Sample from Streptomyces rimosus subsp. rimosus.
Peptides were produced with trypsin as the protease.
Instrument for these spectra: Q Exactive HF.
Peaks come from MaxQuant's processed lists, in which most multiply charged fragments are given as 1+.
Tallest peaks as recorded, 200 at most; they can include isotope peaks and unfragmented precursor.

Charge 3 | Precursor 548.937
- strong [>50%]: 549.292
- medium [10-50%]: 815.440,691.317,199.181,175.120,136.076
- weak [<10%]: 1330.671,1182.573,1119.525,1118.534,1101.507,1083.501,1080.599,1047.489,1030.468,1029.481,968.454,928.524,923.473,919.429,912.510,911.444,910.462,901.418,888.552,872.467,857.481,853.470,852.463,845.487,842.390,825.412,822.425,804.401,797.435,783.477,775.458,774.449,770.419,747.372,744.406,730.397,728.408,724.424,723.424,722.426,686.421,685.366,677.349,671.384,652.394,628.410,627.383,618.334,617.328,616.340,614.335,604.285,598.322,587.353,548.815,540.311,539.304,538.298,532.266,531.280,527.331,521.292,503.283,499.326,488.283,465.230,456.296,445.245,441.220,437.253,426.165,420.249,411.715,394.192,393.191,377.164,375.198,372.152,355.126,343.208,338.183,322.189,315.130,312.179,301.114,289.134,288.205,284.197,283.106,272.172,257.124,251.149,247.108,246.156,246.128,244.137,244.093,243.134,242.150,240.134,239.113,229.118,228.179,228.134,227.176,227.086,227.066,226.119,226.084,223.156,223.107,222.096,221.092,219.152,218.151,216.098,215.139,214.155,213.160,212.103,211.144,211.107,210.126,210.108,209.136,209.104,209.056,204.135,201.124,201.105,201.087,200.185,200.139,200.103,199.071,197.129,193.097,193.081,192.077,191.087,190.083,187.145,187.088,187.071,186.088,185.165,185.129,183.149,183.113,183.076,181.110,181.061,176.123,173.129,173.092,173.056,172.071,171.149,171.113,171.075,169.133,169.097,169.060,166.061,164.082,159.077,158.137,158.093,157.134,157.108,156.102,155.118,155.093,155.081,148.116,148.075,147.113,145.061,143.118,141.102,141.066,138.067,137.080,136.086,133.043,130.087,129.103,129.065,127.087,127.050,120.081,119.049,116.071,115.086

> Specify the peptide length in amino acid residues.
14 residues long.

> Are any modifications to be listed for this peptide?
No modifications to list.

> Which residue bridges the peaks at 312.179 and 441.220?
Subtraction gives 129.041, which matches the residue mass of glutamate (E) (129.043).

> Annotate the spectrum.
175.12 [y1], 312.18 [y2], 441.22 [y3], 604.29 [y4], 691.32 [y5], 804.40 [y6], 919.43 [y7], 1047.49 [y8], 1118.53 [y9], 227.18 [b2], 598.32 [b6], 157.11 [y1-H2O], 158.09 [y1-NH3], 394.19 [y6-NH3++], 901.42 [y7-H2O], 1029.48 [y8-H2O], 1030.47 [y8-NH3], 1101.51 [y9-NH3], 199.18 [a2], 257.12 [GQA internal], 301.11 [DGQ internal], 315.13 [AQD internal], 372.15 [DGQA internal], 136.08 [immonium Y], 137.08 [immonium Y isotope], 176.12 [y1 isotope], 200.19 [a2 isotope], 228.18 [b2 isotope]

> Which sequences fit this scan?
LIDGQAQDISYEHR (0.99)

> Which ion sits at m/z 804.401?
It is y6 at m/z 804.401: the last 6 residues (ISYEHR), charge 1+.

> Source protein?
(2E,6E)-farnesyl diphosphate synthase (SRIMR7_05800, A0ABY3YV57), residues 184 to 197.

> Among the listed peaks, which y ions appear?
y1, y2, y3, y4, y5, y6, y7, y8 and y9.